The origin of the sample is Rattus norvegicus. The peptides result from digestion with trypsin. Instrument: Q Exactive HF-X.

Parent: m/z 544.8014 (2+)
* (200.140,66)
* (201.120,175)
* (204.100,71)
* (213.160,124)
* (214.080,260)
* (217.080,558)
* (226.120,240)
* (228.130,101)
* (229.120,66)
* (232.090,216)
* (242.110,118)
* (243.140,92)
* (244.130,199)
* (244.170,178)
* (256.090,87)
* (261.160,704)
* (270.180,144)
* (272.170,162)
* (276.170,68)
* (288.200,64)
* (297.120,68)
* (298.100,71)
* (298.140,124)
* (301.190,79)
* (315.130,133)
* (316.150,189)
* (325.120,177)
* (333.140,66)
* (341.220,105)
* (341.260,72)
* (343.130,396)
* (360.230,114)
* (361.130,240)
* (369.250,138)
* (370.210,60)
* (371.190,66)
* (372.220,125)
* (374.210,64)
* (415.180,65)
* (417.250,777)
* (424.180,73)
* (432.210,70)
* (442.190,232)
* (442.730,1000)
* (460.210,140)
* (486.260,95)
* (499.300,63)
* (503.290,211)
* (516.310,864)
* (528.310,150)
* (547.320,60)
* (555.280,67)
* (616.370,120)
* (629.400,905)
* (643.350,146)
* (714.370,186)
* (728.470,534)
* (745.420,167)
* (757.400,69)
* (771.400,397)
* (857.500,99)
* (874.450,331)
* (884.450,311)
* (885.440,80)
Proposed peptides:
#1 SGSEVIVGVNK (99%)
Theoretical neutral mass: 1087.5873 Da | Explained intensity: 52% | Bonds covered: 7 of 10 | Order taken from the database: S1-S3, N10-K11
Fragment annotation: a3 204.10, int(VI) 213.16, b3-18 214.08, int(EV) 229.12, b3 232.09, y2-17 244.13, y2 261.16, int(IVG) 270.18, int(SEV-18) 298.14, int(SEV) 316.15, a4 333.14, b4-18 343.13, y3 360.23, b4 361.13, int(VIVG) 369.25, int(VGVN) 370.21, y4 417.25, a5 432.21, b5-18 442.19, b5 460.21, y5 516.31, b6-18 555.28, y6 629.40, y7 728.47, y8 857.50